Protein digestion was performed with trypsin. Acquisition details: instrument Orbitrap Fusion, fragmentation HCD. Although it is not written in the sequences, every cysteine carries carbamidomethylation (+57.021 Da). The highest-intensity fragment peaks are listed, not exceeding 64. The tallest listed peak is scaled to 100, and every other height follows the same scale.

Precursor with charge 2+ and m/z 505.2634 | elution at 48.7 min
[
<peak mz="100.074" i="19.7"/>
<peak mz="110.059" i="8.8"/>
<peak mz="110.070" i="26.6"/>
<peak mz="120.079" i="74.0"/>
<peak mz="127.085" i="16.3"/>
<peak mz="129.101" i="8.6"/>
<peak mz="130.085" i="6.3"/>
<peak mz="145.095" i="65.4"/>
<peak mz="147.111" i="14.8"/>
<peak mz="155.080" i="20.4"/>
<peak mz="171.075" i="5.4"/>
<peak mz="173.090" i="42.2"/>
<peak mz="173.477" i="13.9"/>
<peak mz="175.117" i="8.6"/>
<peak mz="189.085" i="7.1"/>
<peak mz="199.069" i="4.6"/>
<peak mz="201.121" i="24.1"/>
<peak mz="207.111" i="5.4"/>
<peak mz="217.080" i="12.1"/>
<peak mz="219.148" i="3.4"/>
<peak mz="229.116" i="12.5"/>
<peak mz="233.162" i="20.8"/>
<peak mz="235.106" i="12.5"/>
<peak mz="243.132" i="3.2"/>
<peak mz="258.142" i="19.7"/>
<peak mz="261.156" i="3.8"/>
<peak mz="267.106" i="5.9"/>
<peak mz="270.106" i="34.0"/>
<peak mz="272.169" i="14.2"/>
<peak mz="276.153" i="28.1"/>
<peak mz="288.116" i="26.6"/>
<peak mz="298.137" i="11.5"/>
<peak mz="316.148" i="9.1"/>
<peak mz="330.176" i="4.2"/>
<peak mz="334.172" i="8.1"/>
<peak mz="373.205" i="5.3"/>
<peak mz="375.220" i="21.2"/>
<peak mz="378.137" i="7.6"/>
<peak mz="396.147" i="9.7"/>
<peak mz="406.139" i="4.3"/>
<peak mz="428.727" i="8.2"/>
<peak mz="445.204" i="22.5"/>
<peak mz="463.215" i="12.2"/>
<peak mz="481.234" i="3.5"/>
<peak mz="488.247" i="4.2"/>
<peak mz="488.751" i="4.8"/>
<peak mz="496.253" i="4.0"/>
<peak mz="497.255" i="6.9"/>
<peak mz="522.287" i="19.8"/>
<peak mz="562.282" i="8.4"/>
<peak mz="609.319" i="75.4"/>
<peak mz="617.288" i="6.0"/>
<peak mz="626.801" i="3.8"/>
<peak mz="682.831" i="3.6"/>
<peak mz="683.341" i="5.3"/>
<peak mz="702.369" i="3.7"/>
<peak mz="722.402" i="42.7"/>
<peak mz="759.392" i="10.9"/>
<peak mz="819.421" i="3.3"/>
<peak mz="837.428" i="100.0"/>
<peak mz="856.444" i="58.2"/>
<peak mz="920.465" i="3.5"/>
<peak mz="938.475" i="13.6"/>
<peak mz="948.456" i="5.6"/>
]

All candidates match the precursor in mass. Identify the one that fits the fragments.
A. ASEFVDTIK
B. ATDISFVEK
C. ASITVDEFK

Candidate B. Matching b and y ions: 4 for A, 10 for B and 3 for C.

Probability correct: 99%
Interpreted peaks: 120.079 -> imm(F), 129.101 -> y(1)-H2O, 130.085 -> y(1)-NH3, 145.095 -> a(2), 147.111 -> y(1), 155.080 -> b(2)-H2O, 173.090 -> b(2), 189.085 -> TD-CO internal, 199.069 -> TD-H2O internal, 201.121 -> IS internal, 207.111 -> SF-CO internal, 217.080 -> TD internal, 229.116 -> DI internal, 235.106 -> SF internal, 258.142 -> y(2)-H2O, 270.106 -> b(3)-H2O, 276.153 -> y(2), 288.116 -> b(3), 298.137 -> DIS-H2O internal, 316.148 -> DIS internal, 334.172 -> SFV internal, 375.220 -> y(3), 463.215 -> DISF internal, 496.253 -> p-H2O^2+, 522.287 -> y(4), 609.319 -> y(5), 617.288 -> b(6)-H2O, 722.402 -> y(6), 819.421 -> y(7)-H2O, 837.428 -> y(7), 920.465 -> y(8)-H2O, 938.475 -> y(8)